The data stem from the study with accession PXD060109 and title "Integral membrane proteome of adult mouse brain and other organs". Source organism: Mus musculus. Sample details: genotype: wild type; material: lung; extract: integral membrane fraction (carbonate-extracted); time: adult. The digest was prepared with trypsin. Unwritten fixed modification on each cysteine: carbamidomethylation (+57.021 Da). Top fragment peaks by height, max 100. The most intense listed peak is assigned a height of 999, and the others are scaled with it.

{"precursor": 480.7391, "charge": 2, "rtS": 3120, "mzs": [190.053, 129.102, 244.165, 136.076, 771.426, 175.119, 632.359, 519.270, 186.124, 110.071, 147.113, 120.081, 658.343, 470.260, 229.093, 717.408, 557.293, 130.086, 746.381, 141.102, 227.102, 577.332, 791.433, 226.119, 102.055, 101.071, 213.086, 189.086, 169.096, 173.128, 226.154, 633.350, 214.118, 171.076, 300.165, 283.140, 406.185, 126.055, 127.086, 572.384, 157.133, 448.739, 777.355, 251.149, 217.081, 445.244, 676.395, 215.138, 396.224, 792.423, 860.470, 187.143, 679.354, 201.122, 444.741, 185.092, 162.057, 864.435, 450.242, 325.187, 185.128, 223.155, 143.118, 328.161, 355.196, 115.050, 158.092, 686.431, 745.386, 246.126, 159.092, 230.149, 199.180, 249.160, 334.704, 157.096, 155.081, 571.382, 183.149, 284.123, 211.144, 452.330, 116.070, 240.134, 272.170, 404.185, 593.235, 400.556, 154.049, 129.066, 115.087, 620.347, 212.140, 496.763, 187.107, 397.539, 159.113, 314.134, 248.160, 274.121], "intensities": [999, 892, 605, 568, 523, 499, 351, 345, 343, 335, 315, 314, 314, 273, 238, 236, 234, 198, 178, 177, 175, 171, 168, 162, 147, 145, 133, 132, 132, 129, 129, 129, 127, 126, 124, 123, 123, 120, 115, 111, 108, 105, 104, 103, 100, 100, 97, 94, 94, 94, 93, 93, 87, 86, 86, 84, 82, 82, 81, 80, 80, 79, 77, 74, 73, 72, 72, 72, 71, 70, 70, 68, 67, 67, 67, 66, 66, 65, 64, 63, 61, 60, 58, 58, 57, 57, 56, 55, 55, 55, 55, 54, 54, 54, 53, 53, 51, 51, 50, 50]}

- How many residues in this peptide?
  Its length is 8 residues.

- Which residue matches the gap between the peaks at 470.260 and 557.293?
  The observed gap, 87.033, agrees with the residue mass of serine (S), 87.032.

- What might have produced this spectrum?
  #1 (ac)-M(ox)LTSPEPK (prob. 99%)

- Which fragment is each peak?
  190.053: b_1
129.102: y_1-H2O
244.165: y_2
771.426: y_7
147.113: y_1
658.343: y_6
470.260: y_4
557.293: y_5
130.086: y_1-NH3
102.055: imm(E)
226.154: y_2-H2O
448.739: parent-CH4SO^2+
162.057: a_1
355.196: y_3-H2O
404.185: b_3
314.134: internal-SPE

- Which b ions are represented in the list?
  b1 and b3.